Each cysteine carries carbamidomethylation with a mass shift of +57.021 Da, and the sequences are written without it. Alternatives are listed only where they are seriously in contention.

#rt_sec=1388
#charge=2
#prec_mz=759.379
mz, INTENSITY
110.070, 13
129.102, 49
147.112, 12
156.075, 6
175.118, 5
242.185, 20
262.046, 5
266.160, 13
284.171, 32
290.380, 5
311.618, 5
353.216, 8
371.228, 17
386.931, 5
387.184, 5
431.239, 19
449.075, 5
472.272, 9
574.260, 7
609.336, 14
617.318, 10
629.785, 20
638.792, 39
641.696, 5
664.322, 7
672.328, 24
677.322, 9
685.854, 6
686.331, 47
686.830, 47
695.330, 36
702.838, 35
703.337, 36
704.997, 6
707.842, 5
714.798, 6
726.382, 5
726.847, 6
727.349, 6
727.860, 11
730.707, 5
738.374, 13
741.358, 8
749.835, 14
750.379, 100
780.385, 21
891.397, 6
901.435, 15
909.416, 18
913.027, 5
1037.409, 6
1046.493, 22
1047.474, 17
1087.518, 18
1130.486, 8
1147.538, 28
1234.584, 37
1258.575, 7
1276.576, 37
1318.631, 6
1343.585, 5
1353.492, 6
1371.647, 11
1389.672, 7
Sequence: LKETHEYWFHK
Reliability: confident
Also possible: none in contention
Modifications: none
Formula: C73H100N18O18
Monoisotopic mass: 1516.7463 Da
Backbone bonds with an ion: 10 of 10
Order not shown by the fragments: none
Ion assignments: 147.11 (y(1)) | 284.17 (y(2)) | 431.24 (y(3)) | 617.32 (y(4)) | 780.39 (y(5)) | 909.42 (y(6)) | 1046.49 (y(7)) | 1147.54 (y(8)) | 574.26 (y(8)²⁺) | 1276.58 (y(9)) | 638.79 (y(9)²⁺) | 702.84 (y(10)²⁺) | 242.19 (b(2)) | 371.23 (b(3)) | 472.27 (b(4)) | 609.34 (b(5)) | 738.37 (b(6)) | 901.44 (b(7)) | 1087.52 (b(8)) | 1234.58 (b(9)) | 1371.65 (b(10)) | 686.33 (b(10)²⁺) | 129.10 (y(1)-H2O) | 266.16 (y(2)-H2O) | 1130.49 (y(8)-NH3) | 1258.58 (y(9)-H2O) | 629.79 (y(9)-H2O²⁺) | 353.22 (b(3)-H2O) | 677.32 (b(10)-H2O²⁺) | 750.38 (prec-H2O²⁺) | 110.07 (H immonium) | 686.83 (b(10)²⁺+i) | 703.34 (y(10)²⁺+i)

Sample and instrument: Conditions of this sample: run type: standard. These are HCD spectra. Sample: chemically synthesised peptides.